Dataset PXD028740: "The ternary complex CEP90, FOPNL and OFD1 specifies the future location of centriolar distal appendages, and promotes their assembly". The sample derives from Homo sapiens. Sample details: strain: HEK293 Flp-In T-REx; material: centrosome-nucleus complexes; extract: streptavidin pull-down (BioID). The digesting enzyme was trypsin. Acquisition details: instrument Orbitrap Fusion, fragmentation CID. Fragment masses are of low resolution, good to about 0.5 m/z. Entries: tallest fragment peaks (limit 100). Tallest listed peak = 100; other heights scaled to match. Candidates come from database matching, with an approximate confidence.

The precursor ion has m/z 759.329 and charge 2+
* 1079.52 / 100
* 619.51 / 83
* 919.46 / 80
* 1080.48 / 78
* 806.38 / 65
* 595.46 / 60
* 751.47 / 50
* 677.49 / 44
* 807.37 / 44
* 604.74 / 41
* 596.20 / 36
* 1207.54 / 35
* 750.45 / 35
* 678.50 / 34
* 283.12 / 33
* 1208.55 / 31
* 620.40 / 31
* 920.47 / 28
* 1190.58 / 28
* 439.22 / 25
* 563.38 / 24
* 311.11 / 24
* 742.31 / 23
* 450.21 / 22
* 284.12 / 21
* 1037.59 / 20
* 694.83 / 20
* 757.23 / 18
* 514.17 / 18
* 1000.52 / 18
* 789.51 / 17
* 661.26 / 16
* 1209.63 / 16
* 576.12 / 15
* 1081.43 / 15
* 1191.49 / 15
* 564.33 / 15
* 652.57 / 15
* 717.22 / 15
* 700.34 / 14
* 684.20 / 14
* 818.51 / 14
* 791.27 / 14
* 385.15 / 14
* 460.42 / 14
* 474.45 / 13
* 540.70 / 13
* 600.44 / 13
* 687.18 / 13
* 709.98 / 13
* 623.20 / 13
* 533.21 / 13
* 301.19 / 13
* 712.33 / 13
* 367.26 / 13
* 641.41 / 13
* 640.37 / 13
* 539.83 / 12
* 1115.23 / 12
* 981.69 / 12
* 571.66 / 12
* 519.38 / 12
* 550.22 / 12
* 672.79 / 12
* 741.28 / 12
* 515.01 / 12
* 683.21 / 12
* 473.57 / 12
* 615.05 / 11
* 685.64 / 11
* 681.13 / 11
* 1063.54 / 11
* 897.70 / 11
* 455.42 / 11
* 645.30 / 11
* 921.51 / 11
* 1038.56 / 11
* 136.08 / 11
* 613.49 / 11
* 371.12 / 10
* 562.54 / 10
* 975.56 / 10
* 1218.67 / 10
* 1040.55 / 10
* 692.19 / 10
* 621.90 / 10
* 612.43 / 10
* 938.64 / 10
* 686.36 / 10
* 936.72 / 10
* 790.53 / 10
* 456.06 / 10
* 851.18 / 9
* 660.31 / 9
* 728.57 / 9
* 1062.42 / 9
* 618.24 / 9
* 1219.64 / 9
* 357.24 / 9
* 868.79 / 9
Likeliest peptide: FYQC[+57.0215]LENLC[+57.0215]DR, near certain, 99%
Monoisotopic mass: 1516.6439 Da; Bonds covered: 7 of 10; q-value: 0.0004; Source protein: Centriolar satellite-associated tubulin polyglutamylase complex regulator 1 (CSTPP1, Q9H6J7); Residues the ladder does not order: F1-Y2, C9-R11
Ions assigned: 136.08 immonium Y, 283.12 a2, 311.11 b2, 439.22 b3, 450.21 y3, 460.42 y7++, 563.38 y4, 604.74 y9++, 660.31 y5-NH3, 677.49 y5, 712.33 b5, 750.45 precursor-H2O++, 806.38 y6, 919.46 y7, 920.47 y7 13C, 1062.42 y8-NH3, 1079.52 y8, 1080.48 y8 13C, 1207.54 y9, 1208.55 y9 13C